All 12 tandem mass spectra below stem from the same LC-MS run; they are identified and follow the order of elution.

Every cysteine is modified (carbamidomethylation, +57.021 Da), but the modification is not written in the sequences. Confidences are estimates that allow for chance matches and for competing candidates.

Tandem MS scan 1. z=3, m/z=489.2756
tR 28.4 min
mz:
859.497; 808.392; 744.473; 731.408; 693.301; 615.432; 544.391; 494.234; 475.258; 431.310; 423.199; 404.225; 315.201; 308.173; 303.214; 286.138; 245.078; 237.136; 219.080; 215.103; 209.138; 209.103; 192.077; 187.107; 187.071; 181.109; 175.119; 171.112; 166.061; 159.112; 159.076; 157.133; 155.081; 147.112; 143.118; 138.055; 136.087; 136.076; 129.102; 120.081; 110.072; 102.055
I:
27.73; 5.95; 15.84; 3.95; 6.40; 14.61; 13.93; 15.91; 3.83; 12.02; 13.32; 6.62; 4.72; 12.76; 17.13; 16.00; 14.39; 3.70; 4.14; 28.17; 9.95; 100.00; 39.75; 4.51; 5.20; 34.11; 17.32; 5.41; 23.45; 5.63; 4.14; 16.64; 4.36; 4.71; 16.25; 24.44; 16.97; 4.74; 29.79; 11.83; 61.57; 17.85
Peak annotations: y1 +K 147.112, y2 +R 303.214, y3 +K 431.310, y4 +L 544.391, y5 +A 615.432, y6 +E 744.473, y7 +D 859.497, b2 +AH 209.103, b3 +V 308.173, b4 +D 423.199, b5 +A 494.234, y1-H2O 129.102, a2 181.109, internal DA-CO 159.076, internal DA 187.071, internal VD-CO 187.107, internal HV-CO 209.138, internal VD 215.103, internal HV 237.136, internal DE 245.078, internal VDA 286.138, imm(E) 102.055, imm(H) 110.072
Proposed peptide: AHVDAIDEALKRK 99%
Precursor error: +0.1 ppm | Observed mass: 1464.805 Da

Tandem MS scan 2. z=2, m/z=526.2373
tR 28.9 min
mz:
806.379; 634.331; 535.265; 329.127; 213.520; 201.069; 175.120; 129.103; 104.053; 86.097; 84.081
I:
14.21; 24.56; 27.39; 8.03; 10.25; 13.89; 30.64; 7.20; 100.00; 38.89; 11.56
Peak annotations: y1 +R 175.120, y5 535.265, y6 +V 634.331, y8 +GD 806.379, imm(M) 104.053
Proposed peptide: MNGDVSAAMR 90%
Precursor error: +1.3 ppm | Observed mass: 1050.460 Da

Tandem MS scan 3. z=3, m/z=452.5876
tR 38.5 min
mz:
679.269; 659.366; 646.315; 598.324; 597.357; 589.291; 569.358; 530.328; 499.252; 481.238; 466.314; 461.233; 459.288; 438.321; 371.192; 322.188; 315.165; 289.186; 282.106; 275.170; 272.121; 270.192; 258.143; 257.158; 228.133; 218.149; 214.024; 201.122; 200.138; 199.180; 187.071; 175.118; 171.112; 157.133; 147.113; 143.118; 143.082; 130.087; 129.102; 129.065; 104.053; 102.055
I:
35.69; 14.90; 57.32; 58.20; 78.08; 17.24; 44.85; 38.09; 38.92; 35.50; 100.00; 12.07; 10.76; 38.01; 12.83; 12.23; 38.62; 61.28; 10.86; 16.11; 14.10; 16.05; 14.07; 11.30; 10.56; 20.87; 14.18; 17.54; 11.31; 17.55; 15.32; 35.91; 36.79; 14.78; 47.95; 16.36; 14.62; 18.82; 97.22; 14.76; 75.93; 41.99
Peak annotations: y1 +K 147.113, y2 +A 218.149, y3 +A 289.186, y5 +AV 459.288, y6 +A 530.328, y7 +E 659.366, b2 +KA 200.138, b3 +D 315.165, b5 +PS 499.252, b6 +V 598.324, y1-H2O 129.102, y1-NH3 130.087, y2-NH3 201.122, y6-NH3 2+ 257.158, b5-H2O 481.238, internal EAA 272.121, internal VEAA 371.192, imm(E) 102.055
Proposed peptide: KADPSVVEAAVAAK 99%
Precursor error: -3.4 ppm | Observed mass: 1354.741 Da
Probably co-isolated: RIPVMIGGAGEQK/3 at m/z 452.59, with b2 270.192, y2 275.170, y4 461.233, b4 466.314, y6 589.291, b5 597.357, y7 646.315

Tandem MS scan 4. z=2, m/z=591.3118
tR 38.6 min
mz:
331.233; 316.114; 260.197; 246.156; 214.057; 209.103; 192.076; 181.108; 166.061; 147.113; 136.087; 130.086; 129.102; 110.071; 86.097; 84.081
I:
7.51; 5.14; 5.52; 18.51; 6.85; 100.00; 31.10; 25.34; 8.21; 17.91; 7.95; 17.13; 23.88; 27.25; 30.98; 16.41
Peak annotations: y1 +K 147.113, y2 +L 260.197, y3 +A 331.233, b2 +AH 209.103, y1-H2O 129.102, y1-NH3 130.086, a2 181.108, internal DEA 316.114, imm(K-NH3) 84.081, imm(L/I) 86.097, imm(H) 110.071
Proposed peptide: AHVDAIDEALK 90%
Precursor error: +0.2 ppm | Observed mass: 1180.609 Da

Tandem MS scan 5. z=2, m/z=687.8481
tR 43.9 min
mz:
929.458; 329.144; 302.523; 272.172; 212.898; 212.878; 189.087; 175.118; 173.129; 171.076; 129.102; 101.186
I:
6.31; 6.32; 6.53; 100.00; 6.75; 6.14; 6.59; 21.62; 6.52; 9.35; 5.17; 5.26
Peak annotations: y1 +R 175.118, y2 +P 272.172, y9 929.458, b2 +ST 189.087, b2-H2O 171.076, b4-H2O 329.144
Proposed peptide: STASVAEIAASDPR 90%
Precursor error: +2.2 ppm | Observed mass: 1373.682 Da

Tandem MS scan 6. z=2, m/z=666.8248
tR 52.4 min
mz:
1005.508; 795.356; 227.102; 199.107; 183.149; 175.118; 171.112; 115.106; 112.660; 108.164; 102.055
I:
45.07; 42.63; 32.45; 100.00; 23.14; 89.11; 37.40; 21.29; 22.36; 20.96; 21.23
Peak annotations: y1 +R 175.118, y7 795.356, y9 +PI 1005.508, b2 +TP 199.107, a2 171.112, internal PE 227.102, imm(E) 102.055
Proposed peptide: TPEPIGAETFDR 90%
Precursor error: -0.5 ppm | Observed mass: 1331.635 Da

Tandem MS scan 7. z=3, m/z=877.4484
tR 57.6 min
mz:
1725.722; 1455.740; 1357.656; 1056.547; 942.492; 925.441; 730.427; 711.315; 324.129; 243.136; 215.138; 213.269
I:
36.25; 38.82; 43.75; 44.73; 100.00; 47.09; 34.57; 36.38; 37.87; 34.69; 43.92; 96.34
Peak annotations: y6 730.427, y8 +PD 942.492, y9 +N 1056.547, y13 1455.740, b2 +EL 243.136, b8 925.441, b6-H2O 711.315, a2 215.138, internal ADH 324.129
Proposed peptide: ELADHYPVHLVNSVNPDRIEGQK 90%
Precursor error: -0.6 ppm | Observed mass: 2629.323 Da

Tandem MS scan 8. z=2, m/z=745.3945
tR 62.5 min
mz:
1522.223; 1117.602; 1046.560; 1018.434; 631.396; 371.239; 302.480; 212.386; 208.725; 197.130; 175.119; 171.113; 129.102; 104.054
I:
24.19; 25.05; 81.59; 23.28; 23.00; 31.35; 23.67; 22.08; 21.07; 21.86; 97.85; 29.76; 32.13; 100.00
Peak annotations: y1 +R 175.119, y3 +PV 371.239, y5 +FL 631.396, y9 1046.560, y10 +A 1117.602, b2 +LG 171.113, internal PV 197.130, imm(M) 104.054
Proposed peptide: LGMAAGDDKFLPVR 90%
Precursor error: -1.0 ppm | Observed mass: 1488.774 Da

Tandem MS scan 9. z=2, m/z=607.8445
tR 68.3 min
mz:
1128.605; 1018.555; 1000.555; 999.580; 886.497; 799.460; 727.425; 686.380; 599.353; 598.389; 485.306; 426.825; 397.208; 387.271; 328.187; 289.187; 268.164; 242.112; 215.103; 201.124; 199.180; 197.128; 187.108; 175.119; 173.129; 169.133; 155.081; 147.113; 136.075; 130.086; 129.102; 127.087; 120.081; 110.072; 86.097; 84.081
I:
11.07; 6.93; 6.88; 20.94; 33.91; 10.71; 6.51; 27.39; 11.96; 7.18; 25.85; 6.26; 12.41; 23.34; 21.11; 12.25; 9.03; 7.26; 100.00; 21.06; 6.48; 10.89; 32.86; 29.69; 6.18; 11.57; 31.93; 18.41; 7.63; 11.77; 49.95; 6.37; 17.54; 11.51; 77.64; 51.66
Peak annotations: y1 +K 147.113, y3 +AA 289.187, y5 +PV 485.306, y6 +L 598.389, y7 +E 727.425, y10 +GSF 1018.555, b2 +VP 197.128, y1-H2O 129.102, y1-NH3 130.086, y2-NH3 201.124, y10-H2O 1000.555, a2 169.133, internal PGS 242.112, internal PVA 268.164, imm(K-NH3) 84.081, imm(L/I) 86.097, imm(F) 120.081
Proposed peptide: VPGSFELPVAAK 99%
Precursor error: +3.1 ppm | Observed mass: 1213.674 Da

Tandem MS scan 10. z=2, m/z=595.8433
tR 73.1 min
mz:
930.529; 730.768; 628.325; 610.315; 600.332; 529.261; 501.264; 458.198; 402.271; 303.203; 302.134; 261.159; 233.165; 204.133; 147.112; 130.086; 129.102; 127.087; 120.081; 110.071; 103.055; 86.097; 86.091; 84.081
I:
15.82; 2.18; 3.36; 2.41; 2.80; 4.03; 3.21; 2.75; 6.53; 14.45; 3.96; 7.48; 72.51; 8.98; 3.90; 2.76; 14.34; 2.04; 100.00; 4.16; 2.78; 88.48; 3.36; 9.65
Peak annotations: y1 +K 147.112, y2 +G 204.133, y3 +V 303.203, y4 +V 402.271, y10 930.529, b2 +FI 261.159, y1-H2O 129.102, y1-NH3 130.086, a2 233.165, internal SDV 302.134, imm(K-NH3) 84.081, imm(L/I) 86.097, imm(F) 120.081
Proposed peptide: FIGGISDVVVGK 90%
Precursor error: +1.2 ppm | Observed mass: 1189.672 Da

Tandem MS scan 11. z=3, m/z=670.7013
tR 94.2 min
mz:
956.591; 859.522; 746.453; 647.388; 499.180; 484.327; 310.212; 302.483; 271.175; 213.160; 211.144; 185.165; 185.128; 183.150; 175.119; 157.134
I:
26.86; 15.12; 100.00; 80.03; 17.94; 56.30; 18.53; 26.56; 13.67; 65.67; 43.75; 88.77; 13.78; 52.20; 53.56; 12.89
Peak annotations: y1 +R 175.119, y4 +PVL 484.327, y5 +Y 647.388, y6 +V 746.453, y8 +PI 956.591, b2 +VI 213.160, y2-NH3 271.175, a2 185.165, internal PI-CO 183.150, internal PI 211.144, internal PIV 310.212, internal PDNGD 499.180
Proposed peptide: VILTPDNGDEPIVYPVLR 90%
Precursor error: -0.6 ppm | Observed mass: 2009.082 Da

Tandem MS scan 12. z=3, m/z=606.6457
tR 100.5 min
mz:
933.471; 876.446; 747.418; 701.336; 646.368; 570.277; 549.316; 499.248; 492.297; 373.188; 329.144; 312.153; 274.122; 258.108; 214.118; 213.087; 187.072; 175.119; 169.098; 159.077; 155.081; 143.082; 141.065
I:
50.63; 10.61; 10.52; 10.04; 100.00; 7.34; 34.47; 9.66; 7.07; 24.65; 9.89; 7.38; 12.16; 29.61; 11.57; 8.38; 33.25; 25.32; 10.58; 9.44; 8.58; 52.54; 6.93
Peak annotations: y1 +R 175.119, y4 +AFV 492.297, y5 +G 549.316, y6 +P 646.368, y7 +T 747.418, y8 +E 876.446, y9 +G 933.471, b2 +AA 143.082, b3 +A 214.118, b4 +D 329.144, b6 +AV 499.248, b8 +MA 701.336, internal PG 155.081, internal AD-CO 159.077, internal AD 187.072, internal AAD 258.108, internal MAA 274.122, internal AVMA 373.188
Proposed peptide: AAADAVMAAIGETPGAFVR 99%
Precursor error: +0.6 ppm | Observed mass: 1816.915 Da

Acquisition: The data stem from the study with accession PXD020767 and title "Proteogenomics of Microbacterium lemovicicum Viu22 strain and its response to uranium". The analysed material came from Microbacterium sp. LEw-1055. Experimental condition: strain: Viu22. Digestion enzyme: trypsin. The instrument in this experiment was Q Exactive HF.